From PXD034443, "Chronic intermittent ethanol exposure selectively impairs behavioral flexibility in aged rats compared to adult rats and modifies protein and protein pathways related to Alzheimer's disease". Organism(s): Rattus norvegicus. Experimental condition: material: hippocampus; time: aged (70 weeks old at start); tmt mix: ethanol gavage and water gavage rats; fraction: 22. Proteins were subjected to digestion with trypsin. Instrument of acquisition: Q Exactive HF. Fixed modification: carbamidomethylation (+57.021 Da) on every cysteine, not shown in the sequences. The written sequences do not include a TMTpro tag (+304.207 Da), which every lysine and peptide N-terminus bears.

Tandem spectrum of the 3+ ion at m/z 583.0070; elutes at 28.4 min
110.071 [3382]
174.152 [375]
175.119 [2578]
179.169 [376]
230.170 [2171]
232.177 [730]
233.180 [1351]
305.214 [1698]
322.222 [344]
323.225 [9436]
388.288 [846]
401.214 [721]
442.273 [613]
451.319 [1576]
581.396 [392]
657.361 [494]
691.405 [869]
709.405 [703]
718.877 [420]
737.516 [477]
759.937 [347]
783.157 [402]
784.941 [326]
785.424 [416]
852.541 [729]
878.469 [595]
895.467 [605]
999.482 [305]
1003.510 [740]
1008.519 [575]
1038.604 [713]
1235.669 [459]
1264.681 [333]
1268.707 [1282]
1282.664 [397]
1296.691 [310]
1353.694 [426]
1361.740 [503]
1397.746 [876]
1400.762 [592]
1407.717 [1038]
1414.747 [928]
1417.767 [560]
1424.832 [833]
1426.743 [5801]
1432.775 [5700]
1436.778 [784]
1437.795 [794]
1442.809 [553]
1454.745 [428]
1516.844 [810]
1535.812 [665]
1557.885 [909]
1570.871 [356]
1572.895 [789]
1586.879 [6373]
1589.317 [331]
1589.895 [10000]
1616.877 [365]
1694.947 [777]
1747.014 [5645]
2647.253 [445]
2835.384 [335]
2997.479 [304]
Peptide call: KDADEEK - probable, 90%
Error: +0.6 ppm; Matched intensity: 14%; Order not shown by the fragments: A3-D4
Annotated peaks: 305.214 cleaved tag, 451.319 y1, 709.405 y3, 737.516 b1, 852.541 b2, 895.467 y5, 1038.604 b4, 1296.691 b6, 1747.014 parent